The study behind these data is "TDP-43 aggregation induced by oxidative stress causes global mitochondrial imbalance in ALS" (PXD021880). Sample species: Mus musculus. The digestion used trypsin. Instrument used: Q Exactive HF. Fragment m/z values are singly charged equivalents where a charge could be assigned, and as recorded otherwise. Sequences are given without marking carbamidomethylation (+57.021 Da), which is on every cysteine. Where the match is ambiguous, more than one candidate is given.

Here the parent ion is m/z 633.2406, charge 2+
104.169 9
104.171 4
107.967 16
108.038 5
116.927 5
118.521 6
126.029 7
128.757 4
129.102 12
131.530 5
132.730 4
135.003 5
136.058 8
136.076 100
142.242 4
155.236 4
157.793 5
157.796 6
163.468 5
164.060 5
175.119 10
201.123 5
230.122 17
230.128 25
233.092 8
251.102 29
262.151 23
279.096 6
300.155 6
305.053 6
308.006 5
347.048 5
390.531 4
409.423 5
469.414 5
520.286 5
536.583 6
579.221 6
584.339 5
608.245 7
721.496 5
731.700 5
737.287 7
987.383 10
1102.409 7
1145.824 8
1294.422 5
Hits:
1) YDSYEACDSR [secure]
Modified residues: only the fixed ones
Error: +0.0 ppm
Explained intensity: 43%
Backbone bonds with an ion: 6 of 9
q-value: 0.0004
Species: Mus musculus
Observed mass: 1264.467 Da
Residues whose order the peaks leave open: S3-Y4, A6-D8
Explained peaks: y1 = 175.12 | y2 = 262.15 | y5 = 608.25 | y6 = 737.29 | y8 = 987.38 | y9 = 1102.41 | b2 = 279.10 | a2 = 251.10 | Imm-Y = 136.08